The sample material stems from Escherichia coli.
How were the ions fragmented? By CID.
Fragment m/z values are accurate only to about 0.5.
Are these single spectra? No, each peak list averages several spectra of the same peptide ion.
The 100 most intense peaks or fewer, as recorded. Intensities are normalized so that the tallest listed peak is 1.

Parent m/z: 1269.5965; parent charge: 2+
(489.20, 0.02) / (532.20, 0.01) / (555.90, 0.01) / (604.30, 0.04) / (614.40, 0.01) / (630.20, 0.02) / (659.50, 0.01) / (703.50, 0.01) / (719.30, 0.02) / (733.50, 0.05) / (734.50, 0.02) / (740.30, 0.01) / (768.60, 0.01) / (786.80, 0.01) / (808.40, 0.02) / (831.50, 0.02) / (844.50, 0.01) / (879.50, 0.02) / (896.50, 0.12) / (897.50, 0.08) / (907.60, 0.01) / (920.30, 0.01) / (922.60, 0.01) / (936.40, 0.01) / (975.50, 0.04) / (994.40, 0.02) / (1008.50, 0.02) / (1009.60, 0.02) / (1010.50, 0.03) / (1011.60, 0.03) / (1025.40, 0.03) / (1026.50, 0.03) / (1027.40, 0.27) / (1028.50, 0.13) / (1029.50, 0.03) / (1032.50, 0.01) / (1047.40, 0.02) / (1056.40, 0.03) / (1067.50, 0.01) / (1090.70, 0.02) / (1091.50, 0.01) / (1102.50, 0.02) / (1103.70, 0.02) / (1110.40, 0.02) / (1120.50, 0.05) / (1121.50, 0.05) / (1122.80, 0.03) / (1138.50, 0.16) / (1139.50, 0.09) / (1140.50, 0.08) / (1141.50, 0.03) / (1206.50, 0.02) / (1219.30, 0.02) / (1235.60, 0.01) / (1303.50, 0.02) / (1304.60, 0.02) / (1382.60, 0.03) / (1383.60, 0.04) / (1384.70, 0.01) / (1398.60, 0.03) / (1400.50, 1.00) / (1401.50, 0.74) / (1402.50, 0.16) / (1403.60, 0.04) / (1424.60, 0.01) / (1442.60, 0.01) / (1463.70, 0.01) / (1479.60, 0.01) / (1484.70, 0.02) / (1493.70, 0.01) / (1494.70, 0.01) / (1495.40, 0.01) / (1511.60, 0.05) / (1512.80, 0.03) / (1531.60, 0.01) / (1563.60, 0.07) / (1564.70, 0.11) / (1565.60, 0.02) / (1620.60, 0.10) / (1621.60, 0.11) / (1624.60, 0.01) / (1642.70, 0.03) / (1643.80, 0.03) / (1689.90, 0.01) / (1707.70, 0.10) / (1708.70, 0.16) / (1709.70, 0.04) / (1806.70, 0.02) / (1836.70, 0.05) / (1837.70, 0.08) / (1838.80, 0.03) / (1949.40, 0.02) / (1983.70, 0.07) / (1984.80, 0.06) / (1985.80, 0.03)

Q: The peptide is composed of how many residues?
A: Residue count: 21.

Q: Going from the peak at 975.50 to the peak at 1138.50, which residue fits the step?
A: Spacing 163.00 -> tyrosine (Y), residue mass 163.06.

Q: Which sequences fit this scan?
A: LAEIQFESGYPYIMYEDTVNR
Assignment confidence: 0.99

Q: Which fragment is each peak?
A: 489.20 [y4], 604.30 [y5], 733.50 [y6], 734.50 [y6+i], 896.50 [y7], 897.50 [y7+i], 975.50 [b9], 1027.40 [y8], 1028.50 [y8+i], 1047.40 [y17-H2O²⁺], 1056.40 [y17²⁺], 1110.40 [a10], 1120.50 [b10-H2O], 1121.50 [b10-NH3], 1138.50 [b10], 1139.50 [b10+i], 1303.50 [y10], 1304.60 [y10+i], 1382.60 [y11-H2O], 1383.60 [y11-NH3], 1384.70 [y11-NH3+i], 1398.60 [b12], 1400.50 [y11], 1401.50 [y11+i], 1511.60 [b13], 1563.60 [y12], 1620.60 [y13], 1621.60 [y13+i], 1642.70 [b14], 1643.80 [b14+i], 1707.70 [y14], 1836.70 [y15], 1983.70 [y16], 1984.80 [y16+i]

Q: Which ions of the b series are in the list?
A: b9, b10, b12, b13 and b14.

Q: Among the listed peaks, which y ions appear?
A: y4, y5, y6, y7, y8, y10, y11, y12, y13, y14, y15, y16 and y17.